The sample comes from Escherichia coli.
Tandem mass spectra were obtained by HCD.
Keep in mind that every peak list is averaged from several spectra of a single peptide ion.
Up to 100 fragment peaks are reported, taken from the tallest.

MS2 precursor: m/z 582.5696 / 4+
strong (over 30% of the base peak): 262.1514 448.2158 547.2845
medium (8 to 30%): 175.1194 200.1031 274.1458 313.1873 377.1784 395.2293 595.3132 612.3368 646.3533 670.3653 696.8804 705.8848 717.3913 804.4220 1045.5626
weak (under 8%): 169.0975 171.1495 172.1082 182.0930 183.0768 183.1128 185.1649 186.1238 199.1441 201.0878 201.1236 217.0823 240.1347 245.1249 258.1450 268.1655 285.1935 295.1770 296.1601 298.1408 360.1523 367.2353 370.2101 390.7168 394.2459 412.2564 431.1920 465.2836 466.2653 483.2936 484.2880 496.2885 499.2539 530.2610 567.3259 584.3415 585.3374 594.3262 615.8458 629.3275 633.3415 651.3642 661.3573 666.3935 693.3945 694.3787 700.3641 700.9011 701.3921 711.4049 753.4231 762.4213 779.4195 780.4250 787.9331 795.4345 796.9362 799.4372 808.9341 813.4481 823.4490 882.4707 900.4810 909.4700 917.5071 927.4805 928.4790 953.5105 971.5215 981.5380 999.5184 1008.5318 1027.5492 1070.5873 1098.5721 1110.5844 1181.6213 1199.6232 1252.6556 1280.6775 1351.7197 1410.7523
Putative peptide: QAIVAEVSEVAKGALSAVVADSRG
Posterior probability: 90%
Modifications: none | Formula: C99H171N29O35 | Matched intensity: 26% | Bonds covered: 10 of 23
Fragment matches: {"b3": 313.1873, "b2": 200.1031, "b6": 612.3368, "b4-NH3": 395.2293, "y11": 1045.5626, "b6-NH3": 595.3132, "b4": 412.2564, "b5-NH3": 466.2653, "b7": 711.4049, "y17(2+)": 808.9341, "b3-NH3": 296.1601, "a2": 172.1082, "b6-H2O": 594.3262, "b4-H2O": 394.2459, "b5": 483.2936, "int. SAV-H2O": 240.1347, "b2-H2O": 182.0930, "b7-H2O": 693.3945, "b9-H2O": 909.4700, "y14(2+)": 651.3642, "b3-H2O": 295.1770, "b7-NH3": 694.3787, "y15(2+)": 700.9011, "y13(2+)": 615.8458, "b10-H2O": 1008.5318, "b8-H2O": 780.4250, "b13-NH3(2+)": 633.3415, "b5-H2O": 465.2836, "a3": 285.1935, "y11-H2O": 1027.5492, "y15(2+)+i": 701.3921, "b9": 927.4805, "a6": 584.3415, "b2-NH3": 183.0768, "int. SAV": 258.1450}